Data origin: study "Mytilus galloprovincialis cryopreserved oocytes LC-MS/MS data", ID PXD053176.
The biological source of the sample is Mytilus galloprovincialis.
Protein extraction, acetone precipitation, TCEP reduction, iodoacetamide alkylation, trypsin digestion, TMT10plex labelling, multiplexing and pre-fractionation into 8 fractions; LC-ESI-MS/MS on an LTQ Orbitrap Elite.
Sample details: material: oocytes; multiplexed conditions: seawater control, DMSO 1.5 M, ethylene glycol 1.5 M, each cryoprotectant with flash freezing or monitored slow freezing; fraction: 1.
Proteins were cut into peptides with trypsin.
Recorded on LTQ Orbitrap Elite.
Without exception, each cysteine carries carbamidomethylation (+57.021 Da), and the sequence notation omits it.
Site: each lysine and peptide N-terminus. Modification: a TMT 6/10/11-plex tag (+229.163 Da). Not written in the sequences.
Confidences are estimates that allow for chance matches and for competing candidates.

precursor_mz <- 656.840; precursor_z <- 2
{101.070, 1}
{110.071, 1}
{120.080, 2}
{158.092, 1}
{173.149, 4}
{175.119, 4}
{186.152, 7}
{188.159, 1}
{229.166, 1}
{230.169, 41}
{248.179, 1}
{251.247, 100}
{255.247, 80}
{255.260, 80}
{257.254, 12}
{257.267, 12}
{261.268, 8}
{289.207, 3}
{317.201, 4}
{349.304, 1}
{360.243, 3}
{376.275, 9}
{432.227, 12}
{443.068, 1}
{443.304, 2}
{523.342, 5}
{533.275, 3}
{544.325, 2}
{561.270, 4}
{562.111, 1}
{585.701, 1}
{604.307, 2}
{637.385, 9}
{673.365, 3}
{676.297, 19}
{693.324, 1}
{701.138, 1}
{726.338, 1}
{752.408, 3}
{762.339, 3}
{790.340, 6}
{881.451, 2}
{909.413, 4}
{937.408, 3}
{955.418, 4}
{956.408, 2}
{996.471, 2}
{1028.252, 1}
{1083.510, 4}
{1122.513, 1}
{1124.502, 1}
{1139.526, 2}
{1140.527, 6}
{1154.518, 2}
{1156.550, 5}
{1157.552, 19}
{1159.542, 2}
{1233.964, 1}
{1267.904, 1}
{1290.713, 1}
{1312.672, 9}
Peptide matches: {"SDEDNFK": "confident"}
Molecular formula: C51[13C]8H91N11[15N]2O20
Calculated mass: 1311.6712 Da
Matched intensity: 27%
Bonds covered: 6 of 6
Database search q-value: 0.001
From protein: Carbohydrate sulfotransferase (MGAL_10B057576, A0A8B6BQ47)
Measured neutral mass: 1311.665 Da
Order taken from the database: none
Fragment annotation: 376.28 -> y1, 523.34 -> y2, 637.39 -> y3, 752.41 -> y4, 881.45 -> y5, 996.47 -> y6, 317.20 -> b1, 432.23 -> b2, 561.27 -> b3, 676.30 -> b4, 790.34 -> b5, 937.41 -> b6, 289.21 -> a1, 533.28 -> a3, 762.34 -> a5, 909.41 -> a6, 1312.67 -> precursor, 120.08 -> Imm-F, 230.17 -> whole tag